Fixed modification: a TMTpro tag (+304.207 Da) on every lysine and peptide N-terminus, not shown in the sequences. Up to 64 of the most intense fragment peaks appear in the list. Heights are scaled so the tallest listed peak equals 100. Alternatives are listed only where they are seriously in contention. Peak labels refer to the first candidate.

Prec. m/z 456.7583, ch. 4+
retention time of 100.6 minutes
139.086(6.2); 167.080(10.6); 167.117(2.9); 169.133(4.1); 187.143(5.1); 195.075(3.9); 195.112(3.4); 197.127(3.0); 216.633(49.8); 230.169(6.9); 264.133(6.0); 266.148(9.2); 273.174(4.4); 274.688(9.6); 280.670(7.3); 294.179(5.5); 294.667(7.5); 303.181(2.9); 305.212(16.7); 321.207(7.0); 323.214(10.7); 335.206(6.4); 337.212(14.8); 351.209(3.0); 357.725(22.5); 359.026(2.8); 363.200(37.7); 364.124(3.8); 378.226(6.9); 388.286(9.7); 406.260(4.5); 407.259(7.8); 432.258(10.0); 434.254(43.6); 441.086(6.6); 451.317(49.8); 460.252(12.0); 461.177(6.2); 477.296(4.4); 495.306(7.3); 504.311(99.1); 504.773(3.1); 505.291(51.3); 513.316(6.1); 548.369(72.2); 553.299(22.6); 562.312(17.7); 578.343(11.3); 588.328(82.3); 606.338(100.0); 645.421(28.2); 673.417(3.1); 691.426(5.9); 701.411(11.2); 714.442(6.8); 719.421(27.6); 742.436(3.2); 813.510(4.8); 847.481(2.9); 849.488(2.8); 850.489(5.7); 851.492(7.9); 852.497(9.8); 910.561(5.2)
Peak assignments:
167.117 → int PP-CO
169.133 → int PV-CO
195.112 → int PP
197.127 → int PV
274.688 → y2^2
294.179 → int PPV
305.212 → cleaved tag
323.214 → y3^2
357.725 → y4-H3PO4^2
364.124 → int PVS(+79.97)
406.260 → a1
407.259 → y5-H3PO4^2
432.258 → precursor-H3PO4^4
434.254 → b1
451.317 → y1
461.177 → int PPVS(+79.97)
477.296 → a2
504.311 → y7-H3PO4^2
504.773 → y6^2
505.291 → b2
548.369 → y2
553.299 → y7^2
578.343 → a3
588.328 → b3-H2O
606.338 → b3
645.421 → y3
691.426 → a4
701.411 → b4-H2O
714.442 → y4-H3PO4
719.421 → b4
813.510 → y5-H3PO4
910.561 → y6-H3PO4
Call: EATLPPVS(+79.97)PPK (confident)
Modifications: phosphorylation on S8; Theoretical neutral mass: 1823.0091 Da; Mass error: -2.7 ppm; Share of listed intensity explained: 72%; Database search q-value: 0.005; Precursor neutral mass: 1823.004 Da

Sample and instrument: Enzyme: trypsin. The peptide ions were fragmented by HCD.